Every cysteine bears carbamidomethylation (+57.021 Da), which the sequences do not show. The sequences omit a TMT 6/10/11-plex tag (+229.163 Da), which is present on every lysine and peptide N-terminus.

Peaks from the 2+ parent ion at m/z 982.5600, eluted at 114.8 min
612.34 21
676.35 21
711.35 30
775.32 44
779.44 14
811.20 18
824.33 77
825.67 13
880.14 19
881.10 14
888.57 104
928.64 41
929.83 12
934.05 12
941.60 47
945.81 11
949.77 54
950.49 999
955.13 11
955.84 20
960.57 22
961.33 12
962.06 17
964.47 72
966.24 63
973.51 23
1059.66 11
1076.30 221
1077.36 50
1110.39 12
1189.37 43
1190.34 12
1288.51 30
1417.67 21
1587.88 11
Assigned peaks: y8 (1076.30), y10 (1288.51), y11 (1417.67), b4 (676.35), b5 (775.32), b6 (888.57), precursor-H2O 2+ (973.51), y8 isotope (1077.36)
Candidates, best first:
- M(+15.99)GLEVIPVTSTTNK, 99%
Modifications: oxidation on M1
Theoretical neutral mass: 1963.1066 Da
Error: -0.6 ppm
Matched intensity: 23%
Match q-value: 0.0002
Source protein: Pre-mRNA 3'-end-processing factor FIP1 (FIP1L1, Q6UN15)
Position in protein: 197-210
Taxon: Homo sapiens
Residues whose order the peaks leave open: M1-L3, P7-K14

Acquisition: Sample organism: Homo sapiens. Recorded for this sample: run type: fraction series; material: hiPSC-derived pancreatic endocrine cells and adult pancreatic islets (mixed in TMT pool); extract: basic pH reversed-phase peptide fraction. Digestion of the proteins employed trypsin. Note that the data were acquired on Orbitrap Fusion with CID fragmentation. Fragment m/z values are accurate only to about 0.5.